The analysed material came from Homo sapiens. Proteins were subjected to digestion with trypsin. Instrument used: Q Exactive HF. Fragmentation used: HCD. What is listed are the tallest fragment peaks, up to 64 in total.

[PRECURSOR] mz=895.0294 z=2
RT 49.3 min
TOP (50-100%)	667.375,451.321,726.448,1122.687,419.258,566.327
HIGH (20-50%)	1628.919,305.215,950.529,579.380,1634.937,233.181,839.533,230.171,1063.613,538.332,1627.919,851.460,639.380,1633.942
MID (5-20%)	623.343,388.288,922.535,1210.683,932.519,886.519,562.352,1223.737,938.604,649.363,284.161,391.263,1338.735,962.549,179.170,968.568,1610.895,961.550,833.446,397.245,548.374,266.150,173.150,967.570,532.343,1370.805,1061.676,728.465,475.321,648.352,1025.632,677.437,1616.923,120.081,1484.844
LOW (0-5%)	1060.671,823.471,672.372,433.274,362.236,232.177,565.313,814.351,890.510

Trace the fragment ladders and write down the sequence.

Precursor (2+) at m/z 895.0294: neutral mass 1788.044 Da.

Reading from the C-terminal end, the y series starts at water plus a proton (19.018):
y1 451.321: +432.303 = K(+304.21)
y2 579.380: +128.059 = Q
y3 726.448: +147.068 = F
y4 839.533: +113.085 = L/I
y5 938.604: +99.071 = V
y6 1025.632: +87.028 = S
y7 1122.687: +97.055 = P
y8 1223.737: +101.050 = T
y9 1370.805: +147.068 = F
The last y ion falls 418.25 short of MH+, which corresponds to N with the terminal +304.21

b series (read from the N-terminus; start 1.007, a proton):
b1 419.258: +418.251 = N with the terminal +304.21
b2 566.327: +147.069 = F
b3 667.375: +101.048 = T
b5 851.460: +184.085 = a gap that fits P + S (order open)
b6 950.529: +99.069 = V
b7 1063.613: +113.084 = L/I
b8 1210.683: +147.070 = F
b9 1338.735: +128.052 = Q
Difference between MH+ less water and the last b ion: 432.31 = K(+304.21)

(+304.21)-NFTPSVIFQK(+304.21) is the matched peptide, and its calculated mass is 1788.043 Da. These steps cannot tell L from I.

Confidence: 0.99
Assignments: Imm-F at 120.081 | PSV-H2O internal at 266.150 | PSV internal at 284.161 | cleaved tag at 305.215 | a1 at 391.263 | PSVI internal at 397.245 | b1 at 419.258 | y1 at 451.321 | a2 at 538.332 | y2-NH3 at 562.352 | b2 at 566.327 | y2 at 579.380 | a3 at 639.380 | b3-H2O at 649.363 | b3 at 667.375 | PSVIFQ internal at 672.372 | y3 at 726.448 | b5-H2O at 833.446 | y4 at 839.533 | b5 at 851.460 | parent-NH3^2 at 886.519 | a6 at 922.535 | b6-H2O at 932.519 | y5 at 938.604 | b6 at 950.529 | y6 at 1025.632 | b7 at 1063.613 | y7 at 1122.687 | b8 at 1210.683 | y8 at 1223.737 | b9 at 1338.735 | y9 at 1370.805